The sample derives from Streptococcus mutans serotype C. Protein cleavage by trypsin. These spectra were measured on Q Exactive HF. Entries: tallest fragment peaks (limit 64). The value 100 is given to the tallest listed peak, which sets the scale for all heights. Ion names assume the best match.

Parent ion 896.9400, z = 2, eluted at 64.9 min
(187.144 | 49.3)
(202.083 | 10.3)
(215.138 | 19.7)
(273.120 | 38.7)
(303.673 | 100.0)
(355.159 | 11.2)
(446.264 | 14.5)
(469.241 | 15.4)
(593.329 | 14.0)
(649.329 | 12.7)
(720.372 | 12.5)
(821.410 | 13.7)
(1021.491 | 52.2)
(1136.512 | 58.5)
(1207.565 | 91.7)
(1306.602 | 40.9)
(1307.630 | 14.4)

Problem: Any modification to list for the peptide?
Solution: Yes. Reportable: deamidation on N8.

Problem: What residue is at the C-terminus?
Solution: Lysine, i.e. K.

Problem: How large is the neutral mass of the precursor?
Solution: The calculation (m/z − 1.00728) × 2 returns 1791.865 Da.

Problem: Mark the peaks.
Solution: 1207.565 [y11]; 1136.512 [y10]; 1021.491 [y9]; 187.144 [a2]; 1306.602 [y12]; 273.120 [internal NSA]; 215.138 [b2]; 469.241 [b5-H2O]; 446.264 [y4]; 593.329 [y5]; 821.410 [y7]; 202.083 [internal NS]

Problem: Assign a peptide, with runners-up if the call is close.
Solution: TLNSAVAN(deam)AENNFGLEK (99%)

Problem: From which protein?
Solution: Large ribosomal subunit protein uL22 (rplV, Q8DS19), residues 54 to 70.